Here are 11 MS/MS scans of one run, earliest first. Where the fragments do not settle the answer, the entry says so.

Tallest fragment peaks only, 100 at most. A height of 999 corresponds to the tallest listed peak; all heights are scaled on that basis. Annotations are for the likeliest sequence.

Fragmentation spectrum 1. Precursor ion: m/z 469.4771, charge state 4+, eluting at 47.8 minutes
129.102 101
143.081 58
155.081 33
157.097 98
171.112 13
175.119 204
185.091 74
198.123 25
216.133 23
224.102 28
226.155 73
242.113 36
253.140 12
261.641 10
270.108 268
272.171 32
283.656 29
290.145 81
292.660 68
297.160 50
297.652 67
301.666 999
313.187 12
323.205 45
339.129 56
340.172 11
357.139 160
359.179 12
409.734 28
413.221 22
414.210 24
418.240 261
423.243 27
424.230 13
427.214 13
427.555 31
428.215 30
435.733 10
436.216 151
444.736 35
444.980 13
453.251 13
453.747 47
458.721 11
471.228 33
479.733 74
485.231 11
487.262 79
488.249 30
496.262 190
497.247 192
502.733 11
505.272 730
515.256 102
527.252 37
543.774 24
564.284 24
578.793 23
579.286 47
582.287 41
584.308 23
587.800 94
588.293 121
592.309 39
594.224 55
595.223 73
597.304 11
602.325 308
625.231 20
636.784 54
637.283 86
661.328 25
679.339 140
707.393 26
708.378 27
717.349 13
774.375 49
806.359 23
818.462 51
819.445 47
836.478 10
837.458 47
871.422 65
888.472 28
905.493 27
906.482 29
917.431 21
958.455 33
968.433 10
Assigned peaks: -
Putative peptide: unidentified

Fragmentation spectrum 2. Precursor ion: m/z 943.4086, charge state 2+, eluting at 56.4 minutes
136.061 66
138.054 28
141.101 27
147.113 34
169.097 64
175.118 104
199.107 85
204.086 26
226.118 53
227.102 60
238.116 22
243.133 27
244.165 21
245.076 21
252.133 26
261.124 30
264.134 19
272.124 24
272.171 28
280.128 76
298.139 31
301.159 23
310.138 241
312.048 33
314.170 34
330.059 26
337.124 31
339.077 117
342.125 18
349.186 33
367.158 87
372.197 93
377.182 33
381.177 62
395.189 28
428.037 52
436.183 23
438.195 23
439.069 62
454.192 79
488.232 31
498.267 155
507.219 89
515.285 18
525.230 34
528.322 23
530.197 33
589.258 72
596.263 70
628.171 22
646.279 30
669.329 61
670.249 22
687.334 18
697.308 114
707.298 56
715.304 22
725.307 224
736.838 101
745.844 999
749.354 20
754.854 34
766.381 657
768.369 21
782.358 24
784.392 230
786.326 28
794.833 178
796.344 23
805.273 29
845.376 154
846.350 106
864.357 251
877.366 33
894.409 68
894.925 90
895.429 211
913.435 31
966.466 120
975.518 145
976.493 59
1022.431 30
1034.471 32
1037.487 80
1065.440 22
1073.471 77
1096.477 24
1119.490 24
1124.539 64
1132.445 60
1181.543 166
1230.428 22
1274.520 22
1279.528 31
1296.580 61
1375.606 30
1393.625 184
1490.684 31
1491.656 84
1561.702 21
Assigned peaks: 141.10: internal PA-CO | 169.10: internal PA | 175.12: y1 | 199.11: a2 | 227.10: b2 | 272.12: internal AAE | 280.13: b3-H2O | 298.14: b3 | 301.16: y3-H2O | 310.14: internal PPN[Deamidated] | 367.16: internal PPN[Deamidated]G | 372.20: y4-H2O | 377.18: b4-H2O | 381.18: internal APPN[Deamidated] | 395.19: b4 | 589.26: b6-H2O | 646.28: b7-H2O | 669.33: y7-H2O | 687.33: y7 | 745.84: y16-H3PO4^2+ | 766.38: y8-H2O | 784.39: y8 | 786.33: y16-NH3^2+ | 794.83: y16^2+ | 894.41: parent-H3PO4^2+ | 895.43: y9-H2O | 913.44: y9 | 966.47: y10-H2O | 1124.54: y12-H3PO4 | 1181.54: y13-H3PO4 | 1279.53: y13 | 1296.58: y14-H3PO4 | 1393.63: y15-H3PO4 | 1490.68: y16-H3PO4
Putative peptide: EPAPPN[Deamidated]GS[Phospho]AAEPPAEAGSR (90%)
Modifications: deamidation on N6 and phosphorylation on S8
Calculated mass: 1884.7891 Da

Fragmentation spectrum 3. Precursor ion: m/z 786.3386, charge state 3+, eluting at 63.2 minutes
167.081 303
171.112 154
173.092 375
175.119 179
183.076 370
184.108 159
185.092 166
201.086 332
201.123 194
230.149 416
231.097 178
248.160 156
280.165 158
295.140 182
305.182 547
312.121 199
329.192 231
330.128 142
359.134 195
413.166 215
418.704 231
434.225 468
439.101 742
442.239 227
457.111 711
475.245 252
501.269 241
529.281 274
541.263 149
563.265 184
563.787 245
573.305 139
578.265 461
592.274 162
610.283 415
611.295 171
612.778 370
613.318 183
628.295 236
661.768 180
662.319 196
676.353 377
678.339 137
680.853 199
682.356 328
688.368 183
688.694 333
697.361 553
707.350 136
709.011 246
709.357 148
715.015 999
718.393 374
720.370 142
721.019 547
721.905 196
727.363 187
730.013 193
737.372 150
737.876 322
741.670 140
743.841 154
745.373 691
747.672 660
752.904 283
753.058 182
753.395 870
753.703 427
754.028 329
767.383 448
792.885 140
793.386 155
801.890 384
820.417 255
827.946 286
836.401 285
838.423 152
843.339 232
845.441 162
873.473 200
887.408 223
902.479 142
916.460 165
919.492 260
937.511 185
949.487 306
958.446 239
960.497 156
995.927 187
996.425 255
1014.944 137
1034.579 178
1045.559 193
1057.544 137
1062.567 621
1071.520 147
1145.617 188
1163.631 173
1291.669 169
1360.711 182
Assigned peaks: 173.09: a2 | 183.08: b2-H2O | 201.09: b2 | 230.15: y2-H2O | 248.16: y2 | 305.18: y3 | 312.12: b3-H2O | 330.13: b3 | 413.17: b4-H2O | 434.23: y4 | 529.28: y10-H3PO4^2+ | 541.26: b5-H2O | 563.27: y5 | 578.27: y10^2+ | 612.78: y11-H3PO4^2+ | 628.30: b6-H3PO4 | 661.77: y11^2+ | 662.32: y12-H3PO4^2+ | 676.35: y6 | 745.37: y7-H3PO4 | 767.38: y14-H3PO4^2+ | 838.42: b8-H3PO4 | 843.34: y7 | 873.47: y8-H3PO4 | 960.50: y9-H3PO4 | 1057.54: y10-H3PO4
Putative peptide: EAETKS[Phospho]PLVS[Phospho]PSKS[Phospho]LEEGTK (75%); EAET[Phospho]KSPLVS[Phospho]PSKS[Phospho]LEEGTK (15%)
The fragments leave the site open.

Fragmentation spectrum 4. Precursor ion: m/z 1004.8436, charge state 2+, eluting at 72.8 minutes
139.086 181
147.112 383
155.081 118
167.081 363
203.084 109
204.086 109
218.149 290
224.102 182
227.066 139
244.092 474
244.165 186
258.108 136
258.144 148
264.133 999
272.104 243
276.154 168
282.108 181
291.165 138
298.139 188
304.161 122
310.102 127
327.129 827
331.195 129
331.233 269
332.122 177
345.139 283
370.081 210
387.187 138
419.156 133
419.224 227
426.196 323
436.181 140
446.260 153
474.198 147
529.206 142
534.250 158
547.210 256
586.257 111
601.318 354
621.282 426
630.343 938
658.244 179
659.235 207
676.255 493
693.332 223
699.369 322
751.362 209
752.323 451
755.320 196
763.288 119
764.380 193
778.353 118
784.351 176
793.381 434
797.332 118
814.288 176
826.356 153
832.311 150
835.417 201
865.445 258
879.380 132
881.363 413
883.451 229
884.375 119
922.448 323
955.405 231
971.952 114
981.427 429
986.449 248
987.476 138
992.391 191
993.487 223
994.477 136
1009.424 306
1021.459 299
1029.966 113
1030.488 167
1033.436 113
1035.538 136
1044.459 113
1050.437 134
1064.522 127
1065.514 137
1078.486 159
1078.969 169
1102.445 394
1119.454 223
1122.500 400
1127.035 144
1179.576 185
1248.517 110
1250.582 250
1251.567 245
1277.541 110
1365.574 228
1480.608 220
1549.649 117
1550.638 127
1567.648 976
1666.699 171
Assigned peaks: 147.11: y1 | 218.15: y2 | 331.23: y3 | 332.12: b3-H2O | 419.16: b4-H3PO4 | 446.26: y4 | 547.21: b5-H3PO4 | 630.34: y6 | 676.26: b6-H3PO4 | 699.37: y7-H3PO4 | 763.29: b7-H3PO4 | 797.33: y7 | 883.45: y9-H3PO4 | 884.38: y8 | 981.43: y9 | 1050.44: y10-H3PO4
Putative peptide: DSFS[Phospho]QESS[Phospho]PSS[Phospho]PSDLAK (60%); DS[Phospho]FSQESS[Phospho]PSS[Phospho]PSDLAK (20%); DSFSQES[Phospho]S[Phospho]PSS[Phospho]PSDLAK (10%)
The fragments leave the site open.

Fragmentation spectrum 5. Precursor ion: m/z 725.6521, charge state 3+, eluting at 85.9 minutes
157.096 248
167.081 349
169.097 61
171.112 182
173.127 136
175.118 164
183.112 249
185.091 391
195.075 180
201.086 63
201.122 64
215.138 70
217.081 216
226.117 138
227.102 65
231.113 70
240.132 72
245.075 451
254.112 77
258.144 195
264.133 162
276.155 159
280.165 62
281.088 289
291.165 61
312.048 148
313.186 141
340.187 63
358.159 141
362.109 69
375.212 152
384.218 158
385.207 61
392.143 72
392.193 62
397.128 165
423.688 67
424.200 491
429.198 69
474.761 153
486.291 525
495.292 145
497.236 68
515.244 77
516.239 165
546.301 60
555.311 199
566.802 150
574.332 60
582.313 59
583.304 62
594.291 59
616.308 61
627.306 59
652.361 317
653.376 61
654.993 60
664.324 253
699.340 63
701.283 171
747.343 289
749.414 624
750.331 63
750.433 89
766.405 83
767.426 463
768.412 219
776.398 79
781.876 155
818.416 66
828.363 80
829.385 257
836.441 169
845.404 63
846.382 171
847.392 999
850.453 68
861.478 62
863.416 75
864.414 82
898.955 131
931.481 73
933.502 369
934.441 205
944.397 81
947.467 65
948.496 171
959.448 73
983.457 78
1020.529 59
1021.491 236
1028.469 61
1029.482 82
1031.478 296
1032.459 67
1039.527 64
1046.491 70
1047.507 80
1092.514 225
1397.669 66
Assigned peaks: 157.10: internal SP-CO | 167.08: internal SP-H2O | 173.13: a2 | 183.11: b2-H2O | 185.09: internal SP | 201.12: b2 | 258.14: y2-H2O | 276.16: y2 | 280.17: b3-H2O | 281.09: internal S[Phospho]L | 313.19: internal PSK | 340.19: b7-H3PO4^2+ | 362.11: internal PPS[Phospho] | 375.21: y7-H3PO4^2+ | 385.21: b4 | 423.69: b8-H3PO4^2+ | 424.20: y7^2+ | 486.29: y4 | 495.29: b5-H2O | 516.24: y9^2+ | 555.31: y5-H3PO4 | 652.36: y6-H3PO4 | 699.34: y13-H3PO4^2+ | 701.28: internal PPS[Phospho]PLE | 749.41: y7-H3PO4 | 829.39: y7-H2O | 836.44: y8-H3PO4 | 846.38: b8-H3PO4 | 847.39: y7 | 933.50: y9-H3PO4 | 959.45: b9-H3PO4 | 1020.53: y10-H3PO4 | 1031.48: y9 | 1046.49: b10-H3PO4 | 1397.67: y13-H3PO4
Putative peptide: LSPSKS[Phospho]PS[Phospho]LSPSPPS[Phospho]PLEK (40%); LS[Phospho]PSKSPS[Phospho]LSPSPPS[Phospho]PLEK (40%); LSPSKS[Phospho]PSLS[Phospho]PSPPS[Phospho]PLEK (5%); none of these (15%)
The fragments leave the site open.

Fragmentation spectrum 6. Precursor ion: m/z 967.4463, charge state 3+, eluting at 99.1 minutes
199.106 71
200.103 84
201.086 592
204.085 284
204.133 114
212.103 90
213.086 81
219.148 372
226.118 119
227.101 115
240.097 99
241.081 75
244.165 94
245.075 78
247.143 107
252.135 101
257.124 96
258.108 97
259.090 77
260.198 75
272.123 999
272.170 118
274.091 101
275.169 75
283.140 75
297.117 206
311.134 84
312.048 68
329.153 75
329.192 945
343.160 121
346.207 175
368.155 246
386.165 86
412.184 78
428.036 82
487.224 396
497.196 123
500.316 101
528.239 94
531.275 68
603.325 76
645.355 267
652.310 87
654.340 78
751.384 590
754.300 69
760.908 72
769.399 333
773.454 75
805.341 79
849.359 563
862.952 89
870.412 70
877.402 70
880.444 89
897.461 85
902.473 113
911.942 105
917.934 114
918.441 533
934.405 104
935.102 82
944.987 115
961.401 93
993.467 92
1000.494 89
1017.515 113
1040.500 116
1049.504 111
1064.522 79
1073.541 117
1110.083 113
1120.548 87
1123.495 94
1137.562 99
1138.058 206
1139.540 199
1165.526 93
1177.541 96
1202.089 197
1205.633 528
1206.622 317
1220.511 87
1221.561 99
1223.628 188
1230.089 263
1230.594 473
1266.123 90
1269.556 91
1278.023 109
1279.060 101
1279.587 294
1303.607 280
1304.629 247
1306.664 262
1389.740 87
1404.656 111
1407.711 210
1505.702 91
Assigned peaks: 226.12: internal PGA | 240.10: internal EAG-H2O | 257.12: internal GAQ | 258.11: internal EAG | 272.12: b3 | 283.14: internal QPG | 329.19: y3 | 343.16: b4 | 528.24: b7 | 603.33: y12-H3PO4^2+ | 652.31: y12^2+ | 751.38: y8-H3PO4 | 760.91: y15-H3PO4^2+ | 849.36: y8 | 862.95: y17-H3PO4^2+ | 911.94: y17^2+ | 993.47: y18^2+ | 1137.56: y21-H3PO4^2+ | 1138.06: y21-H3PO4^2+ isotope | 1177.54: y21-H2O^2+ | 1205.63: y12-H3PO4 | 1230.09: y24-H3PO4^2+ | 1230.59: y24-H3PO4^2+ isotope | 1303.61: y12 | 1404.66: y13 | 1505.70: y14
Putative peptide: AAEAGGAEEQYGFLTTPTKQPGAQS[Phospho]PGR picked at isotope +1 (90%)
Modifications: phosphorylation on S25
Calculated mass: 2898.3185 Da

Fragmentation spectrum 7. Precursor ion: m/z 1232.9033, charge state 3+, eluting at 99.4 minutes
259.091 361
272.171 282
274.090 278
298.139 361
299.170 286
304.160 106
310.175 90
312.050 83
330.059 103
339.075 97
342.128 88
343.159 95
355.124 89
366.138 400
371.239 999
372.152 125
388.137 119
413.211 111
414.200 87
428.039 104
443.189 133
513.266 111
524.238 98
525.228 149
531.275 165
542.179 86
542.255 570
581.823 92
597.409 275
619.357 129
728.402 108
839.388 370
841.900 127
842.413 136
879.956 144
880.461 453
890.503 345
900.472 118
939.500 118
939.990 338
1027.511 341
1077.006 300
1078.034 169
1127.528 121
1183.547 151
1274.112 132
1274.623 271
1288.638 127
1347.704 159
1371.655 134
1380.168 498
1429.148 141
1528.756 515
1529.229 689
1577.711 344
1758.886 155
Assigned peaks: 272.17: y2 | 298.14: internal PAE | 299.17: b3 | 342.13: internal EPD | 371.24: y3 | 413.21: b4 | 524.24: b5-NH3 | 581.82: y11^2+ | 879.96: y16^2+ | 880.46: y16^2+ isotope | 1027.51: y19-H3PO4^2+ | 1078.03: y20-H3PO4^2+ | 1274.11: y24-H3PO4^2+ | 1274.62: y24-H3PO4^2+ isotope | 1380.17: y26-H3PO4^2+ | 1429.15: y26^2+ | 1577.71: y29^2+ | 1758.89: y16
Putative peptide: VAQNQPAEPDASAYTPES[Phospho]PQEELPSRPAPADVPR picked at isotope +2 (65%); VAQN[Deamidated]QPAEPDAS[Phospho]AYTPESPQEELPSRPAPADVPR picked at isotope +1 (10%); VAQNQ[Deamidated]PAEPDAS[Phospho]AYTPESPQEELPSRPAPADVPR picked at isotope +1 (10%)

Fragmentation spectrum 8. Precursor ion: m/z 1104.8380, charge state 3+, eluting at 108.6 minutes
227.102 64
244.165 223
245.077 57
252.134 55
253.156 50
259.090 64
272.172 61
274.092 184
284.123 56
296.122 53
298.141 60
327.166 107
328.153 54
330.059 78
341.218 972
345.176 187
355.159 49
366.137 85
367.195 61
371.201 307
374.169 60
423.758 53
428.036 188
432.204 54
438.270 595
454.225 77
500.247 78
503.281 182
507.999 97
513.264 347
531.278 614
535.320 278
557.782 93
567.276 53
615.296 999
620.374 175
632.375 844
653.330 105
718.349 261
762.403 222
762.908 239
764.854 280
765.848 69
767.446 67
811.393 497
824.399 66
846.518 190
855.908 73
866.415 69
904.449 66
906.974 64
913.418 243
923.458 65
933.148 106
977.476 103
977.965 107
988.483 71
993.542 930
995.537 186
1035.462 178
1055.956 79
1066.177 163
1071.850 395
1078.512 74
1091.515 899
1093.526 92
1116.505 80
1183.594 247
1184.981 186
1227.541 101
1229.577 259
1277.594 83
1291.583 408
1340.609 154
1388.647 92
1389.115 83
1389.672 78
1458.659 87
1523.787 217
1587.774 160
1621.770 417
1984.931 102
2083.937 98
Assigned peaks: 244.17: y2 | 245.08: internal DE | 341.22: y3 | 371.20: b3 | 374.17: internal EFP | 438.27: y4 | 500.25: b4 | 535.32: y5 | 557.78: b9^2+ | 615.30: b10^2+ | 632.38: y6 | 764.85: b13^2+ | 855.91: b15-H3PO4^2+ | 913.42: b16-H3PO4^2+ | 1035.46: b18-H3PO4^2+ | 1071.85: parent-H3PO4^3+ | 1227.54: b22-H3PO4^2+ | 1229.58: b10 | 1291.58: b23-H3PO4^2+ | 1388.65: b25-H3PO4^2+ | 1389.12: b24^2+ | 1984.93: y19-H3PO4
Putative peptide: RVDEFPVRDDPSDVT[Phospho]DEDEALAQPPPPPK picked at isotope +1 (90%)
Modifications: phosphorylation on T15
Calculated mass: 3310.5031 Da
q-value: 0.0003

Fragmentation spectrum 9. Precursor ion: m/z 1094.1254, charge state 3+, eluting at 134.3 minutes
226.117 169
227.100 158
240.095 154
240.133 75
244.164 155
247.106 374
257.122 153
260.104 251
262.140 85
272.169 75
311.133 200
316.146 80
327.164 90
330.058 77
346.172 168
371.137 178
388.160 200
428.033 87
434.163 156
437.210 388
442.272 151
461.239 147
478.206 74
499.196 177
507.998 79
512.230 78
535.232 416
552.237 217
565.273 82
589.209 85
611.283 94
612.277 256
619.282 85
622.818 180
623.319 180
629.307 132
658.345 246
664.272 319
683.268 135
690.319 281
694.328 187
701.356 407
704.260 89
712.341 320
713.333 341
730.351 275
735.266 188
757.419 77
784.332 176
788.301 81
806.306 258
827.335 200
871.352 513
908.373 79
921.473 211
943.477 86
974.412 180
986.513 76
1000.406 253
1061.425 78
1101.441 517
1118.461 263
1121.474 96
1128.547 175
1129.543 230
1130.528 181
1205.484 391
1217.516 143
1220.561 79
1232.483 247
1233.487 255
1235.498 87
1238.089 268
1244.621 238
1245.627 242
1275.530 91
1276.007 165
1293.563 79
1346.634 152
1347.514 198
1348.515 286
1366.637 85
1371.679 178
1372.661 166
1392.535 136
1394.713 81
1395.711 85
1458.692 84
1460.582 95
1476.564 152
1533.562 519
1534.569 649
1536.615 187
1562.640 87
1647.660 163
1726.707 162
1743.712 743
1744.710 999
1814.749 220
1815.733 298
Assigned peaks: 240.10: b2-NH3 | 257.12: b2 | 327.16: internal PTQ | 371.14: b3-NH3 | 388.16: b3 | 437.21: y3 | 499.20: b4-NH3 | 512.23: internal PIGED | 552.24: y4 | 611.28: b5-H2O | 612.28: b5-NH3 | 629.31: b5 | 683.27: y5 | 712.34: b6-H2O | 713.33: b6-NH3 | 730.35: b6 | 784.33: y6 | 871.35: y7 | 1000.41: y8 | 1101.44: y9 | 1217.52: b11-H2O | 1232.48: y10 | 1233.49: y10 isotope | 1235.50: b11 | 1347.51: y11 | 1348.52: y11 isotope | 1366.64: b13-H3PO4 | 1476.56: y12 | 1533.56: y13 | 1534.57: y13 isotope | 1726.71: y15-NH3 | 1743.71: y15 | 1744.71: y15 isotope | 1814.75: y16
Putative peptide: QQMQLTPGSS[Phospho]PTQAPIGEDMTESTMDFDR picked at isotope +2 (70%); QQMQLTPGS[Phospho]SPTQAPIGEDMTESTMDFDR picked at isotope +2 (25%)
The fragments leave the site open.

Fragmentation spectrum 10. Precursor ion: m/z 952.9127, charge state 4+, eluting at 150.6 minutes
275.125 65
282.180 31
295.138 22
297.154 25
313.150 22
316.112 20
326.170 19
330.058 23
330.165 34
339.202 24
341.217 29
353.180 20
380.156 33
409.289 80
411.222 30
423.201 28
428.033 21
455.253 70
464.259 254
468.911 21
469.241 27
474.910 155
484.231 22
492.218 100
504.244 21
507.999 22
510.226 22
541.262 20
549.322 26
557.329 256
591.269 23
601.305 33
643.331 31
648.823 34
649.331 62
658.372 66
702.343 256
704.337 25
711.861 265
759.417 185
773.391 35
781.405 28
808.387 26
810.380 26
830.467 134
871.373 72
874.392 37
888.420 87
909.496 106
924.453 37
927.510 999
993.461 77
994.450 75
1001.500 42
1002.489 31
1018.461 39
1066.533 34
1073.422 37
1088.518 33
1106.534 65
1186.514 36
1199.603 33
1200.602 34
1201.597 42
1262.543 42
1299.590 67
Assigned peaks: 282.18: internal PLA | 295.14: b6-H3PO4^2+ | 411.22: internal PALE | 423.20: b4 | 455.25: y9-H2O^2+ | 464.26: y9^2+ | 492.22: b5-H3PO4 | 557.33: y5 | 601.31: b12-H3PO4^2+ | 658.37: y6 | 702.34: b7-H3PO4 | 759.42: y7 | 773.39: b8-H3PO4 | 808.39: b15^2+ | 810.38: y15^2+ | 830.47: y8 | 871.37: b8 | 909.50: y9-H2O | 927.51: y9 | 1073.42: b10 | 1088.52: b11-H3PO4 | 1186.51: b11 | 1299.59: b12
Putative peptide: GHDLS[Phospho]PLASDILTNTS[Phospho]GSM[Oxidation]DEGDDYLPATTPALEK picked at isotope +1 (30%); GHDLS[Phospho]PLASDILTNTSGS[Phospho]M[Oxidation]DEGDDYLPATTPALEK picked at isotope +1 (25%); GHDLS[Phospho]PLASDILTNT[Phospho]SGSM[Oxidation]DEGDDYLPATTPALEK picked at isotope +1 (15%); GHDLS[Phospho]PLASDILTNTSGSM[Oxidation]DEGDDY[Phospho]LPATTPALEK picked at isotope +1 (10%); none of these (20%)
The fragments leave the site open.

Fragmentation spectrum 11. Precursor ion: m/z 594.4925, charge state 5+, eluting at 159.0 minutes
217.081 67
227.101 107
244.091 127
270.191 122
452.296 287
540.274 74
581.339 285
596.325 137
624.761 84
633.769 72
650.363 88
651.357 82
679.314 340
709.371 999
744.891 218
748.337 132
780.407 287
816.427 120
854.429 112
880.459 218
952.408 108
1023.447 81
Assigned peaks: 217.08: internal ES | 227.10: internal PE | 244.09: internal GEG | 270.19: b2 | 452.30: b4-H3PO4 | 581.34: b5-H3PO4 | 596.33: y10^2+ | 624.76: b12-H2O^2+ | 633.77: b12^2+ | 679.31: b5 | 709.37: y12^2+ | 744.89: y13^2+ | 748.34: b6-H2O | 780.41: y14^2+ | 854.43: b8-H3PO4 | 952.41: b8 | 1023.45: b9
Putative peptide: RLS[Phospho]LESEGAGEGAAAAPELSALEEAFRR picked at isotope +1 (90%)
Modifications: phosphorylation on S3
Calculated mass: 2966.4135 Da
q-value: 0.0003

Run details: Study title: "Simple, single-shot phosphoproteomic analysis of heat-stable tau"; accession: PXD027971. Organisms in this study: Macaca mulatta and Rattus norvegicus. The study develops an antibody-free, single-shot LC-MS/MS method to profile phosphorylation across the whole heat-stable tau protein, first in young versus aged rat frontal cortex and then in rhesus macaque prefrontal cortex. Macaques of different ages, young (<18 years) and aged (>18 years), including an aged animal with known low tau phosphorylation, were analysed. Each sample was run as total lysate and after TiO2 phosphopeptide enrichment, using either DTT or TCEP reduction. Conditions of this sample: material: dorsolateral prefrontal cortex; time: 25.3 years of age; age group: aged; extract: heat-stable fraction, TiO2 phosphopeptide enrichment. The digest was prepared with trypsin. The experiment used Q Exactive as its mass spectrometer.